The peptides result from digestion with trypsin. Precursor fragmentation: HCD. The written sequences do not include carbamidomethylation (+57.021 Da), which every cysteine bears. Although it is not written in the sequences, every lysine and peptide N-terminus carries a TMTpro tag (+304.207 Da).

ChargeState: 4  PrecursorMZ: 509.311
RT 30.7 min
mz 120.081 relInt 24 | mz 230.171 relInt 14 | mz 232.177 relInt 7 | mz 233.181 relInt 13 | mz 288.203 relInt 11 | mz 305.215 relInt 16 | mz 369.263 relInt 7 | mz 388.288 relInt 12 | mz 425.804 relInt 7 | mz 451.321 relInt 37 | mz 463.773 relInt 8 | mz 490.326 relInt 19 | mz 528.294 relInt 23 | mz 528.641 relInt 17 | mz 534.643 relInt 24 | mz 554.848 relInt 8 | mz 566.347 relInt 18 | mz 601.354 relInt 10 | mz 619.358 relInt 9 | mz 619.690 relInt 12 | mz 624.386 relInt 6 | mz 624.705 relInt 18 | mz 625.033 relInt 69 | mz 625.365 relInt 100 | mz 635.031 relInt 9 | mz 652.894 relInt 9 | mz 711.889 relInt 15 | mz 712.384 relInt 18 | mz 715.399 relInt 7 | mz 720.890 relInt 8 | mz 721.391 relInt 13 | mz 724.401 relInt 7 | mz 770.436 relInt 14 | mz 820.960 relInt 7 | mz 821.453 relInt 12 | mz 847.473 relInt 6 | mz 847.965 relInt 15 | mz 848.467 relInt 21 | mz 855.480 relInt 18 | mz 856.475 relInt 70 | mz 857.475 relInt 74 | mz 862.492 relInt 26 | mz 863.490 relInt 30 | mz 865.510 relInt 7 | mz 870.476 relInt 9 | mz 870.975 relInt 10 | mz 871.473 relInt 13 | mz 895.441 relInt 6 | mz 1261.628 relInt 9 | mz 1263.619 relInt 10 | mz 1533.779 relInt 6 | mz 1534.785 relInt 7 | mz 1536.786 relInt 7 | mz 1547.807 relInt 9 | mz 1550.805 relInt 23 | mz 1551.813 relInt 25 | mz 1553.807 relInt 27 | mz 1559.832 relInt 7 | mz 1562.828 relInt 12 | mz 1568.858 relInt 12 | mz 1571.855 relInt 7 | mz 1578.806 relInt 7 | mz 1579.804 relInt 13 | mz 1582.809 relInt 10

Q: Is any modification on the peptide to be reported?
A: No, there is none to report.

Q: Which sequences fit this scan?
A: {"KLEERGFDK": 0.99}

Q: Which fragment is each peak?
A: 120.081 [Imm-F], 305.215 [cleaved tag], 369.263 [b1++], 425.804 [b2++], 451.321 [y1+], 463.773 [y5++], 490.326 [b3++], 528.294 [y6++], 528.641 [b8+++], 554.848 [b4++], 566.347 [y2+], 624.386 [b5-NH3++], 652.894 [b6-NH3++], 770.436 [y4+]

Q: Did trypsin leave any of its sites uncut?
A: 2 left uncut: after K1 and R5.